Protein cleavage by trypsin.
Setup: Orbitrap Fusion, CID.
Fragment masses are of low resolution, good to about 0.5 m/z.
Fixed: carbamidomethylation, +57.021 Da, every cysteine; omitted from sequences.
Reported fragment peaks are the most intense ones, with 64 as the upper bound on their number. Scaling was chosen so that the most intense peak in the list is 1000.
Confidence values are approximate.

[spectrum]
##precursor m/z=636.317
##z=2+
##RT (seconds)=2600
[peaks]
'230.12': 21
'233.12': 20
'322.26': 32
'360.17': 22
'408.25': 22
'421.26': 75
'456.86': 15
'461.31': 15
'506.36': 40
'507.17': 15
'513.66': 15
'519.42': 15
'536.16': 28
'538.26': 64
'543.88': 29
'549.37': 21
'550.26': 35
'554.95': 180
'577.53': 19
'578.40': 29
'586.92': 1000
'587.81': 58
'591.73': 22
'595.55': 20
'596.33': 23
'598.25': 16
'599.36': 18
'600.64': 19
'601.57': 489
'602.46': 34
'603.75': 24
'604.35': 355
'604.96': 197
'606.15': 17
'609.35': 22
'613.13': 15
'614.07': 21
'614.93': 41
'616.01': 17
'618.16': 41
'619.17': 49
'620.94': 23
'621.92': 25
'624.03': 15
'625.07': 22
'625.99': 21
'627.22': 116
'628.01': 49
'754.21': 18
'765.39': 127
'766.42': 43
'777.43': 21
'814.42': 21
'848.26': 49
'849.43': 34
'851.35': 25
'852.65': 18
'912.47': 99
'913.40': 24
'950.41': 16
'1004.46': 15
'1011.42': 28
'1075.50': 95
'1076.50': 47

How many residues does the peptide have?
Its length is 10 residues.

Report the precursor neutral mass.
A neutral mass of 1270.619 Da follows from (m/z − 1.00728) × 2.

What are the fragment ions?
y2 (322.26) | b3 (360.17) | y3 (421.26) | y8^2+ (538.26) | y4 (550.26) | y9^2+ (586.92) | parent-H2O^2+ (627.22) | y6 (765.39) | y6 isotope (766.42) | b7 (851.35) | y7 (912.47) | y7 isotope (913.40) | b8 (950.41) | y8 (1075.50) | y8 isotope (1076.50)

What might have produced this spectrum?
VPYM[Oxidation]QSEVFR (firm)

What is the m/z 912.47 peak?
The signal at m/z 912.47 corresponds to y7, namely the last 7 residues (MQSEVFR), charge 1+.

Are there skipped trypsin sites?
None.

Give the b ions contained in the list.
b3, b7 and b8.